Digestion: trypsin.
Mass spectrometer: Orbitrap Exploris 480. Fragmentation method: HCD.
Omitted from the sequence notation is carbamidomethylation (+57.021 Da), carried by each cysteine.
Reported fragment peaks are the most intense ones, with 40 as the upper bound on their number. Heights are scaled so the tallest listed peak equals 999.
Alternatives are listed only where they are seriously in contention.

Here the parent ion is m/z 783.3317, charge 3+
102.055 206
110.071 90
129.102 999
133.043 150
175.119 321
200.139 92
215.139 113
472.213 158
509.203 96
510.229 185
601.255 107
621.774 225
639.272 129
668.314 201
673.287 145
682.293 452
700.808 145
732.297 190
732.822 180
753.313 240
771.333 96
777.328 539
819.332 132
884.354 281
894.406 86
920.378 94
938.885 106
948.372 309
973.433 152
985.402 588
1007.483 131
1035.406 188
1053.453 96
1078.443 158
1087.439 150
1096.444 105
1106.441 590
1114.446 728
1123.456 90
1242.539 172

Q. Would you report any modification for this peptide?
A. None to report.

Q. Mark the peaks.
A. 1114.446 [y9+]; 1106.441 [b10+]; 985.402 [y8+]; 777.328 [precursor-H2O+++]; 682.293 [b12++]; 175.119 [y1+]; 948.372 [b8+]; 884.354 [y7+]; 753.313 [y6+]; 621.774 [y10++]; 102.055 [imm E]; 732.297 [b6+]; 1035.406 [b9+]; 510.229 [y4+]; 732.822 [b13++]; 1242.539 [y10+]; 472.213 [b4+]; 1078.443 [a10+]; 1087.439 [b19++]; 700.808 [y12++]; 673.287 [b12-H2O++]; 819.332 [b7+]; 639.272 [y5+]; 601.255 [b5+]; 938.885 [y16++]; 1096.444 [y19++]; 509.203 [b9-H2O++]; 920.378 [a8+]; 200.139 [internal AK]

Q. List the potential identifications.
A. {"READEMSESAKETMNEGYDR": "confident, 99%"}

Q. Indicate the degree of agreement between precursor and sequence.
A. The error is +1.7 ppm relative to the theoretical m/z of 783.3304.

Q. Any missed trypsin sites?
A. After R1 and K11; 2 in total.

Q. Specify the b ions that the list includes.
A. b4, b5, b6, b7, b8, b9, b10, b12, b13 and b19.